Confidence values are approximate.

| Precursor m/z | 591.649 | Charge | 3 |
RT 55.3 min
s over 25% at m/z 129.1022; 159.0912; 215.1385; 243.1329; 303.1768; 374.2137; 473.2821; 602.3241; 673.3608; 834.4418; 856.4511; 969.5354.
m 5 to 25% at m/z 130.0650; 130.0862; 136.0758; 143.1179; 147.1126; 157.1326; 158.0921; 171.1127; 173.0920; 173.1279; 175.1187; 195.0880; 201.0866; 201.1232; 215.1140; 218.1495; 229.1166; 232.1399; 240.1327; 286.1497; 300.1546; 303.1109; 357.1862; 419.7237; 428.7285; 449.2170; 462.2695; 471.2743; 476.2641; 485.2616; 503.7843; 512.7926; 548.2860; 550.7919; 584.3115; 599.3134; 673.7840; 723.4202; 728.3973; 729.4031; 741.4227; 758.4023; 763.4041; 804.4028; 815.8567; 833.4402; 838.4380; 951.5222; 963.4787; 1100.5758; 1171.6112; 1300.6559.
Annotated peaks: {"internal-VA-CO": 143.12, "y(1)-NH3": 158.09, "internal-VA": 171.11, "internal-AE-CO": 173.09, "y(1)": 175.12, "internal-AE": 201.09, "internal-VE-CO": 201.12, "y(2)-NH3": 215.11, "internal-VE": 229.12, "y(2)": 232.14, "b(2)-H2O": 240.13, "y(3)-NH3": 286.15, "internal-AEV": 300.15, "y(3)": 303.18, "y(4)-NH3": 357.19, "y(4)": 374.21, "b(7)-H2O(2+)": 419.72, "b(7)(2+)": 428.73, "y(5)": 473.28, "b(8)-H2O(2+)": 476.26, "b(9)(2+)": 550.79, "y(6)-H2O": 584.31, "y(6)": 602.32, "y(7)": 673.36, "b(6)-H2O": 723.42, "b(6)": 741.42, "y(14)(2+)": 758.40, "y(8)": 804.40, "b(7)-H2O": 838.44, "b(7)": 856.45, "b(8)-H2O": 951.52, "b(8)": 969.54, "b(9)": 1100.58, "b(10)": 1171.61, "b(11)": 1300.66}
Candidates, best first:
1. EKVRVEDLMAEVAAGR [99%]
Modified residues: none | Elemental formula: C74H129N23O25S | Calculated mass: 1771.9251 Da | Explained intensity: 64% | Observed mass: 1771.925 Da

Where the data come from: Organism: Moorella thermoacetica ATCC 39073. Cleaved with trypsin. How were the spectra acquired? On Exactive Plus, using HCD.